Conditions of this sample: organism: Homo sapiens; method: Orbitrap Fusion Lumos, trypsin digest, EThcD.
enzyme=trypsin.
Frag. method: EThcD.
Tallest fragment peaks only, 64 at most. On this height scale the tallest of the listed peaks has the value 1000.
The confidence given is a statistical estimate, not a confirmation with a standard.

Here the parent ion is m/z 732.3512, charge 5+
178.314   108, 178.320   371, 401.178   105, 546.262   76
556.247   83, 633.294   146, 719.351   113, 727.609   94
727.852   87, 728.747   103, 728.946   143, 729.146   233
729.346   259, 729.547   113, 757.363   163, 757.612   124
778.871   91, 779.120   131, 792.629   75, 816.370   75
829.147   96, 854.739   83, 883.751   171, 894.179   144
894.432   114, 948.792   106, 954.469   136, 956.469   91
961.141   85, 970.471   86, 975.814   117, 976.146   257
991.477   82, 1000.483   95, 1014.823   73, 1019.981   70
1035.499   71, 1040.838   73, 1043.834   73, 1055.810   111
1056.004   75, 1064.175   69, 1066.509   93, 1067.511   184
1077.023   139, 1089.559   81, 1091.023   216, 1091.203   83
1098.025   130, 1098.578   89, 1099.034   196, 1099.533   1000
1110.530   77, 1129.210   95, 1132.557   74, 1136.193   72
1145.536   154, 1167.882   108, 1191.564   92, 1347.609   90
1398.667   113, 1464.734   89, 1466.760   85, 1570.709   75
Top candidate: AHNESIVFTNGC(cam)FDILHAGHVTYLEQASAQGDR - 0.90
Cleavages seen: 9 of 32
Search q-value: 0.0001
Precursor neutral mass: 3656.720 Da
Order not fixed by the main ion series: A1-E4, I6-C12, F13-H20, V21-E25, Q26-A27, Q30-G31, D32-R33
Fragment annotation: 546.262 y5, 556.247 c5, 633.294 y6, 719.351 y13 2+, 728.747 parent-H2O 5+, 728.946 parent-NH3 5+, 729.146 parent-NH3 5+ isotope, 729.346 parent-NH3 5+ 2nd isotope, 729.547 parent-NH3 5+ 3rd isotope, 778.871 y14-H2O 2+, 816.370 z8, 1014.823 c27 3+, 1043.834 c28 3+, 1064.175 z29 3+, 1067.511 c29 3+, 1129.210 c31 3+, 1347.609 c12